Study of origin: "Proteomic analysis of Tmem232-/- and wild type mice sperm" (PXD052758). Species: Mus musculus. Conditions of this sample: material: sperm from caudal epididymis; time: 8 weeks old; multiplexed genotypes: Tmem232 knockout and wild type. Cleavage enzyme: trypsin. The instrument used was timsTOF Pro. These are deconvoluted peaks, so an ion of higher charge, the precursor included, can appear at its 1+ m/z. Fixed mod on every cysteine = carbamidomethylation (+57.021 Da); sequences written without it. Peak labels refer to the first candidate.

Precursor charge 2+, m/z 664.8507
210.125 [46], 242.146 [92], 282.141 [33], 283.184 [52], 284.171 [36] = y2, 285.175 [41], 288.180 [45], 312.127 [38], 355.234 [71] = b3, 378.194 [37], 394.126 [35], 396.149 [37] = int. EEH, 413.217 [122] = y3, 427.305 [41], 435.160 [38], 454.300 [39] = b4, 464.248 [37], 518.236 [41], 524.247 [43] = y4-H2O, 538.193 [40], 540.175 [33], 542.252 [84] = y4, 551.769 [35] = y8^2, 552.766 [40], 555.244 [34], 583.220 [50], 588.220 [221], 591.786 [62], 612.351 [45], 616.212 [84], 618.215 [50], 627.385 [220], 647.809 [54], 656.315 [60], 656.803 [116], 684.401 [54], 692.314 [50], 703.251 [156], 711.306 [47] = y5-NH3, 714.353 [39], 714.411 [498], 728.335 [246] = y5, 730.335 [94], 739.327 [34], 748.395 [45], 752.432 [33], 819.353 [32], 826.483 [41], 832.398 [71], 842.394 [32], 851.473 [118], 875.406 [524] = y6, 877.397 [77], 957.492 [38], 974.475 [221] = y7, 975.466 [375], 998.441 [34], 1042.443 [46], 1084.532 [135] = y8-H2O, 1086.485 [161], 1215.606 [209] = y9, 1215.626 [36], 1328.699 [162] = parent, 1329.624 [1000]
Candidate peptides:
* ILQVFWEEHK (confidence 0.99)
Modifications: none | Molecular formula: C64H93N15O16 | Theoretical neutral mass: 1327.6925 Da | Precursor mass error: -4.2 ppm | Matched intensity: 30% | Cleavages seen: 8 of 9 | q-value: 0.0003 | From protein: Protein chibby homolog 2 (Cby2, Q32MG2) | Position in protein: 194-203 | Precursor neutral mass: 1327.687 Da